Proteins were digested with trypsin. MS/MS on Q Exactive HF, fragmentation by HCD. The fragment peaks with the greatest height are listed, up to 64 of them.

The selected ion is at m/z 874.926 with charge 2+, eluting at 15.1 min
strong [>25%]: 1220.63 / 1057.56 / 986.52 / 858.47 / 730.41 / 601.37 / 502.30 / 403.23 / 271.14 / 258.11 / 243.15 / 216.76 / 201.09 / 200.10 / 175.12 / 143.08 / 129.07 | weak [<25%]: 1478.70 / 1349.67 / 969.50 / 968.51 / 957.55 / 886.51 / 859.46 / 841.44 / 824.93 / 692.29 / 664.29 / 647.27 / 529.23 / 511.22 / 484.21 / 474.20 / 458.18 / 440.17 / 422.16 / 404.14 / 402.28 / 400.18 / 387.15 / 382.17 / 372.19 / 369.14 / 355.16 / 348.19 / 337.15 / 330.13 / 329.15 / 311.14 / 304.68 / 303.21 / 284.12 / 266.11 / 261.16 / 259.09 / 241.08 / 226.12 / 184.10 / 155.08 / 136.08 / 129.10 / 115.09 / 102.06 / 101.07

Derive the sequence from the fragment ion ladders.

For the precursor at m/z 874.926 in charge state 2+, the neutral mass is 1747.837 Da.

Reading from the C-terminal end, the y series starts at water plus a proton (19.018):
y1 175.12: +156.10 = R
y 403.23: +228.11 = a gap that may be D + L/I, or E + V, or M + P (this step gives no order)
y 502.30: +99.07 = V
y 601.37: +99.07 = V
y 730.41: +129.04 = E
y 858.47: +128.06 = Q
y 986.52: +128.05 = Q
y 1057.56: +71.04 = A
y 1220.63: +163.07 = Y
y 1349.67: +129.04 = E
y 1478.70: +129.03 = E
What remains between the final y ion and the whole peptide (MH+)? 270.14 = a gap that may be N + R (this step gives no order)

b series, N-terminal residue first, counted from a proton (1.007):
b2 143.08: +142.07 = a gap consistent with A + A
b3 200.10: +57.02 = G
b4 271.14: +71.04 = A
b5 400.18: +129.04 = E
b6 529.23: +129.05 = E
b7 692.29: +163.06 = Y

Partial sequence: <gap 142.07>GAEEYAQQEVV<gap 228.11>R.

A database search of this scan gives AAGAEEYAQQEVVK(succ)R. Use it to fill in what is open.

The gap of 142.07 is AA, calculated 142.074.
The gap of 228.11 is K(succ), calculated 228.111.
The peptide's calculated mass is 1747.838 Da.

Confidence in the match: secure, 99%
Peaks accounted for:
ion	m/z
b3	200.10
y1	175.12
y8	1057.56
y3	502.30
y9	1220.63
y2	403.23
y7	986.52
y6	858.47
a4	243.15
y5	730.41
b4	271.14
int. QE	258.11
int. AE	201.09
y4	601.37
b2	143.08
int. AG	129.07
int. EE	259.09
y10	1349.67
int. AGAE	329.15
b5-H2O	382.17
int. AEE	330.13
b5	400.18
b6	529.23
a2	115.09
int. GAEE	387.15
b7	692.29
immonium Y	136.08
immonium Q	101.07
y7-NH3	969.50
y6-NH3	841.44
y7-H2O	968.51
b6-H2O	511.22
y11	1478.70
immonium E	102.06
int. EEY	422.16
int. EE-H2O	241.08
int. EEY-H2O	404.14
a7	664.29